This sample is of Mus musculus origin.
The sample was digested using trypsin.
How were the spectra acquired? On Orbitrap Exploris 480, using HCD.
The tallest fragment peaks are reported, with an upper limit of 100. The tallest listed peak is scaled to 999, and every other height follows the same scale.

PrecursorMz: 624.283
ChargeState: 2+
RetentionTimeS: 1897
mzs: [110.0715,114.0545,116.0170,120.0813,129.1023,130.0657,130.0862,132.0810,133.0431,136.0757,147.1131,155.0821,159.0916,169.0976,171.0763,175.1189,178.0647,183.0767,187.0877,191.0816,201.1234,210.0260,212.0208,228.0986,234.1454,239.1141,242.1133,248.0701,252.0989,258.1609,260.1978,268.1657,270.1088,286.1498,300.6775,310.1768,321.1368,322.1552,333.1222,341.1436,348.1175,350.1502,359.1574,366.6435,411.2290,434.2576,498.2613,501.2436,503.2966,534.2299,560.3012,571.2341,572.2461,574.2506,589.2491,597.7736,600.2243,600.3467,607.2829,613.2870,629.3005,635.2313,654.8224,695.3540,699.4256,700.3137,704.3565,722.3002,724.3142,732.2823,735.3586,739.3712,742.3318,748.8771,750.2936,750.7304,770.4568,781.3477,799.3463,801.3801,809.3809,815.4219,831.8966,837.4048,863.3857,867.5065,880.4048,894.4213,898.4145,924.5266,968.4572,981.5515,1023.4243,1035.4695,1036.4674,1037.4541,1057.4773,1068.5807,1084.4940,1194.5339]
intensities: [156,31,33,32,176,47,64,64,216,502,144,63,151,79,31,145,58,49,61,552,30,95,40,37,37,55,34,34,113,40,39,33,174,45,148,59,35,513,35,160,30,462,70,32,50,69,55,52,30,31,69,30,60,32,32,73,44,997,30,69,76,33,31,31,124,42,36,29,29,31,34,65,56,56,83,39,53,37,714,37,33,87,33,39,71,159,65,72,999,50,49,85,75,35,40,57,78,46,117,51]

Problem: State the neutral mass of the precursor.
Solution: It is 1246.551 Da, since (m/z − 1.00728) × 2 gives that value.

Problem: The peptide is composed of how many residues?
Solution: Residues: 10.

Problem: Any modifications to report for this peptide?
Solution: None to report.

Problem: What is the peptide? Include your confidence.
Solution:
1. YWVGEDSTYK (confidence 99%)

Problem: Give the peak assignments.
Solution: 147.1131: y1 | 310.1768: y2 | 411.2290: y3 | 498.2613: y4 | 613.2870: y5 | 742.3318: y6 | 799.3463: y7 | 898.4145: y8 | 1084.4940: y9 | 350.1502: b2 | 129.1023: y1-H2O | 130.0862: y1-NH3 | 724.3142: y6-H2O | 781.3477: y7-H2O | 880.4048: y8-H2O | 534.2299: y9-NH3²⁺ | 322.1552: a2 | 136.0757: immonium Y | 159.0916: immonium W

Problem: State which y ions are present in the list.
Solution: y1, y2, y3, y4, y5, y6, y7, y8 and y9.

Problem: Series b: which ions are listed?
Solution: b2.

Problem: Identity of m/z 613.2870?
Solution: Ion y5 is the peak at m/z 613.2870: the last 5 residues (DSTYK), charge 1+.